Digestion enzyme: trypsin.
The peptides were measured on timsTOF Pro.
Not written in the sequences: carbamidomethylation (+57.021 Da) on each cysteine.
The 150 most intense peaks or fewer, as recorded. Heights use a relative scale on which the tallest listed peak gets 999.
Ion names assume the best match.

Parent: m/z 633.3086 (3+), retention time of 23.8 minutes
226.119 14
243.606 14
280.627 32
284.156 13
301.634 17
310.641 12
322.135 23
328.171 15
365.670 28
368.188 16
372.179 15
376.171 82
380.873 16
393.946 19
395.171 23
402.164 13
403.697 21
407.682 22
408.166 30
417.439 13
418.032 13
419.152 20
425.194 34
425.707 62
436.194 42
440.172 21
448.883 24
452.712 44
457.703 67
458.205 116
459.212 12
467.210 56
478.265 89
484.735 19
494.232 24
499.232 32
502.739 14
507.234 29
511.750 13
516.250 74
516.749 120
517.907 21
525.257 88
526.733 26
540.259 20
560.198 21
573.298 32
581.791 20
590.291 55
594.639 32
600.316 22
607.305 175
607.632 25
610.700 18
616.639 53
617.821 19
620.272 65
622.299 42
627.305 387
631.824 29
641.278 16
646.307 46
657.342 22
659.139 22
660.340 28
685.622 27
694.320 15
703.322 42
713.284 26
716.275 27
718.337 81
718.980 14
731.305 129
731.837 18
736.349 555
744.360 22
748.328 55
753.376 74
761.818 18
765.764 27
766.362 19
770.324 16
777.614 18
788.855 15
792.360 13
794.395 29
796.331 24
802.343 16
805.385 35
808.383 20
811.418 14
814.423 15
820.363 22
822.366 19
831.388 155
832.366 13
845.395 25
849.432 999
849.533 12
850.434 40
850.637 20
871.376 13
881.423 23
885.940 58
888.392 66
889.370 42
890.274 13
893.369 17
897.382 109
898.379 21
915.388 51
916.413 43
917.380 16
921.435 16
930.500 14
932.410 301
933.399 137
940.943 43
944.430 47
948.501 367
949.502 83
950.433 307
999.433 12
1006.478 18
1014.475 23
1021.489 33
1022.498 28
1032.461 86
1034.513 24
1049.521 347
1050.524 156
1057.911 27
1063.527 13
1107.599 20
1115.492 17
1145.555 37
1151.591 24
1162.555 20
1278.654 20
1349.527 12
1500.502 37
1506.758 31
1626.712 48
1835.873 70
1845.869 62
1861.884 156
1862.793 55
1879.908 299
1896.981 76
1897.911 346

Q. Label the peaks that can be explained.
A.
478.265  y4
607.305  y5 +E
736.349  y6 +E
849.432  y7 +L
948.501  y8 +V
1278.654  y11 +QTT
620.272  b6
310.641  b6(2+)
748.328  b7 +Q
425.194  b8(2+) +T
950.433  b9 +T
525.257  b10(2+) +V
1162.555  b11 +L
581.791  b11(2+)
646.307  b12(2+) +E
590.291  y5-17
718.337  y6-18
930.500  y8-18
744.360  y13-17(2+)
376.171  b4-18
301.634  b6-18(2+)
731.305  b7-17
365.670  b7-18(2+)
832.366  b8-17
932.410  b9-18
933.399  b9-17
467.210  b9-17(2+)
1032.461  b10-17
516.250  b10-18(2+)
1145.555  b11-17
627.305  precursor-18(3+)
1897.911  precursor
850.434  y7 isotope
949.502  y8 isotope

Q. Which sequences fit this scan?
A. QGAHPEQTTVLEESMLK
Match probability: 99%
Lower-ranked matches: -

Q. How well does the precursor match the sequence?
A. The calculated value is m/z 633.3157, and the resulting error is -11.1 ppm.

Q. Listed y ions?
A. y4, y5, y6, y7, y8 and y11.